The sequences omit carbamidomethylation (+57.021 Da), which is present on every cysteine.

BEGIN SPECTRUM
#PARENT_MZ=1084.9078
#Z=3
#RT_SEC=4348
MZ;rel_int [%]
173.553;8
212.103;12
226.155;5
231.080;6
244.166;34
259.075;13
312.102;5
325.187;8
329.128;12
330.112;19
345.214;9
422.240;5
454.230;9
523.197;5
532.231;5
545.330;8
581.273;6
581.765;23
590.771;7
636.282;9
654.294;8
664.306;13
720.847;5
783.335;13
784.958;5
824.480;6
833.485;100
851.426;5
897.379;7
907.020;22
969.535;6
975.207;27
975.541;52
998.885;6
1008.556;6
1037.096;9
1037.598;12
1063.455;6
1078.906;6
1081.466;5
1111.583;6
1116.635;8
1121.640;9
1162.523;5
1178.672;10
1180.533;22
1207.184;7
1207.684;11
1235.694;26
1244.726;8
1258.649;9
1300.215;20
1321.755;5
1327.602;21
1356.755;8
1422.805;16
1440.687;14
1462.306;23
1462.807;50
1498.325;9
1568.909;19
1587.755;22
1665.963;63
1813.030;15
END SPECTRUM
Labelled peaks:
244.166: y2
345.214: y3
545.330: y5
1116.635: y10
1244.726: y11
1568.909: y14
784.958: y14^2+
1665.963: y15
833.485: y15^2+
1813.030: y16
907.020: y16^2+
1037.096: y18^2+
1178.672: y21^2+
1207.184: y22^2+
1235.694: y23^2+
1300.215: y24^2+
1356.755: y25^2+
1462.807: y27^2+
1498.325: y28^2+
329.128: b3
654.294: b6
783.335: b7
897.379: b9
1081.466: b11
1180.533: b12
1327.602: b13
1440.687: b14
1587.755: b15
226.155: y2-H2O
824.480: y15-H2O^2+
1121.640: y20-NH3^2+
523.197: b5-H2O
636.282: b6-H2O
1063.455: b11-H2O
1162.523: b12-H2O
1078.906: precursor-H2O^3+
212.103: PN internal
325.187: PNI internal
422.240: PPNI internal
1037.598: y18^2+ 13C
1207.684: y22^2+ 13C
Candidate peptides:
- CPAPN(deam)LEGGPSVFIFPPNIKDVLMISLTPK (50%)
- PCAPN(deam)LEGGPSVFIFPPNIKDVLMISLTPK (10%)
Observed mass: 3251.702 Da

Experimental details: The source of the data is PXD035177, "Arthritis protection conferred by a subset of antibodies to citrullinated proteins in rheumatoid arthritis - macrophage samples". Species of origin: Mus musculus. Conditions of this sample: material: macrophage protein extract; treatment: LPS stimulation overnight; dose: 500 ng/ml LPS; extract: immunoprecipitation with biotinylated monoclonal antibody. enzyme=trypsin. The fragmentation method was HCD, and the measurements were made on Orbitrap Fusion Lumos.